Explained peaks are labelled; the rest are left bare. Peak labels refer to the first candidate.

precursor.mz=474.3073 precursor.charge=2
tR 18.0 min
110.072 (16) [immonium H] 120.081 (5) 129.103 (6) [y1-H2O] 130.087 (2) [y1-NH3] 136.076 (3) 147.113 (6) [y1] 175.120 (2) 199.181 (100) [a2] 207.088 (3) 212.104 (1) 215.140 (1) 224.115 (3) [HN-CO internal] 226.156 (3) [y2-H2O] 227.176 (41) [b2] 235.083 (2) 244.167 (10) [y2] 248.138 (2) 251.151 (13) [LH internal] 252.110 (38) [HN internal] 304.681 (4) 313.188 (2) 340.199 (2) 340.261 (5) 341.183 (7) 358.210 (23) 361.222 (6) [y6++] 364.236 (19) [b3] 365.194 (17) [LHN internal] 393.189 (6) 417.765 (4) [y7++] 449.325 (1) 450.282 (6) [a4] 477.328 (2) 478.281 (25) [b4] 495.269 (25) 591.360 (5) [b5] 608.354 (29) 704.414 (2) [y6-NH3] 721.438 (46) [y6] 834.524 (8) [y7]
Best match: LLHNILPK (99%)
Chemical formula: C45H78N12O10
Calculated monoisotopic mass: 946.5964 Da
Error: +3.9 ppm
Intensity explained: 75%
Bond coverage: 7 of 7
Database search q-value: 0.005
Observed mass: 946.600 Da

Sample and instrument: The sample was taken from Homo sapiens. The sample: strain: 293T; material: cell lysate; genotype: FLAG-DDHD2 overexpression; treatment: oleic acid; extract: anti-FLAG immunoprecipitation. The enzyme used for digestion was trypsin. MS2 spectra: HCD, acquired on Orbitrap Fusion Lumos.